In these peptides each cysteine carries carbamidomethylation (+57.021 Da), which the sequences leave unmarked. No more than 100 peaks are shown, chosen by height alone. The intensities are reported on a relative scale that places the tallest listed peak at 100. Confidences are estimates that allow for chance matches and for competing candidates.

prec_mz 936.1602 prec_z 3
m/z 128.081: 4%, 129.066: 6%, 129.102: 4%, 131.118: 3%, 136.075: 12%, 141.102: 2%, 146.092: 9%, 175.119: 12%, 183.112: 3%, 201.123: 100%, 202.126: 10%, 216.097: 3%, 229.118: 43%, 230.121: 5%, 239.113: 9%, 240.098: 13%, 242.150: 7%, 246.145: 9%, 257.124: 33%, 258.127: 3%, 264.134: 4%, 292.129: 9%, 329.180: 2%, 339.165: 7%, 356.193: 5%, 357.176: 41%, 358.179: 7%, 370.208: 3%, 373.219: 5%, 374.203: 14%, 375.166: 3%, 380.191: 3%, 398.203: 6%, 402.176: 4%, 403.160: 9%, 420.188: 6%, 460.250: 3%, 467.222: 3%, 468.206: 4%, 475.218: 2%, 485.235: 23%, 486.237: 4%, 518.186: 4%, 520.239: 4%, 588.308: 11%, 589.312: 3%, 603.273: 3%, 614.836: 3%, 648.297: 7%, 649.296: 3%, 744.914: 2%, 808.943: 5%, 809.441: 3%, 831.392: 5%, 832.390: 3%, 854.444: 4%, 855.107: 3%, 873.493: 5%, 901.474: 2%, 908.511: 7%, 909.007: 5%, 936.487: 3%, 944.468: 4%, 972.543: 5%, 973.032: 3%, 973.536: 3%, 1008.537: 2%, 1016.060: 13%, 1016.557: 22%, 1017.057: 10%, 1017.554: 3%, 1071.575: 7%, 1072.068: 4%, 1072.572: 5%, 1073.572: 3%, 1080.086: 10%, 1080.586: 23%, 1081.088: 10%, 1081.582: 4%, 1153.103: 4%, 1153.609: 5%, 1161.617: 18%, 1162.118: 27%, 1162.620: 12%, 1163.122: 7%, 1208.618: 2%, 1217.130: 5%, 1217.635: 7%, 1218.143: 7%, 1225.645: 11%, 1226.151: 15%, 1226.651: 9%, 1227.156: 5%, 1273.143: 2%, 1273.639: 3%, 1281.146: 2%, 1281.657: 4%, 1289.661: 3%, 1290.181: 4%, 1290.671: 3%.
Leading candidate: DLQQYQSQAKQLFRKLNEQSPTR (99%)
Mods: none | Elemental formula: C121H196N38O39 | Calculated mass: 2805.4522 Da | Share of listed intensity explained: 81% | Backbone bonds with an ion: 16 of 22 | Protein: Vesicle-trafficking protein SEC22b (SEC22B, O75396) | Position in protein: 29-51 | Neutral mass: 2805.459 Da | Residues whose order the peaks leave open: D1-L2, A9-K10, L12-F13, R14-K15, N17-E18, P21-T22
Fragment assignments:
m/z 175.12: y1
m/z 373.22: y3
m/z 460.25: y4
m/z 588.31: y5
m/z 831.39: y7
m/z 944.47: y8
m/z 614.84: y10^2
m/z 744.91: y12^2
m/z 808.94: y13^2
m/z 908.51: y15^2
m/z 972.54: y16^2
m/z 1016.06: y17^2
m/z 1080.09: y18^2
m/z 1161.62: y19^2
m/z 1225.65: y20^2
m/z 229.12: b2
m/z 357.18: b3
m/z 485.24: b4
m/z 648.30: b5
m/z 356.19: y3-NH3
m/z 1071.58: y18-NH3^2
m/z 1153.10: y19-NH3^2
m/z 1217.13: y20-NH3^2
m/z 339.17: b3-H2O
m/z 467.22: b4-H2O
m/z 468.21: b4-NH3
m/z 1208.62: b20-H2O^2
m/z 201.12: a2
m/z 329.18: a3
m/z 216.10: internal QS
m/z 242.15: internal LQ
m/z 257.12: internal QQ
m/z 264.13: internal QY-CO
m/z 292.13: internal QY
m/z 370.21: internal LQQ
m/z 420.19: internal QQY
m/z 136.08: Imm-Y
m/z 202.13: a2 M+1
m/z 230.12: b2 M+1
m/z 258.13: internal QQ M+1
m/z 358.18: b3 M+1
m/z 486.24: b4 M+1
m/z 589.31: y5 M+1
m/z 649.30: b5 M+1
m/z 809.44: y13^2 M+1
m/z 832.39: y7 M+1
m/z 909.01: y15^2 M+1
m/z 1016.56: y17^2 M+1
m/z 1017.06: y17^2 M+2
m/z 1017.55: y17^2 M+3
m/z 1072.07: y18-NH3^2 M+1
m/z 1072.57: y18-NH3^2 M+2
m/z 1080.59: y18^2 M+1
m/z 1081.09: y18^2 M+2
m/z 1081.58: y18^2 M+3
m/z 1153.61: y19-NH3^2 M+1
m/z 1162.12: y19^2 M+1
m/z 1162.62: y19^2 M+2
m/z 1163.12: y19^2 M+3
m/z 1217.64: y20-NH3^2 M+1
m/z 1218.14: y20-NH3^2 M+2
m/z 1226.15: y20^2 M+1
m/z 1226.65: y20^2 M+2
m/z 1227.16: y20^2 M+3

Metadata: Material from Homo sapiens was analysed. Sample details: clinical group: histologically normal; time: adult; material: rectum; extract: basic reversed-phase peptide fractionation; method: basic reversed-phase fractionation, LTQ Orbitrap Elite; fraction: 05. The digestion used trypsin. Acquired with HCD fragmentation.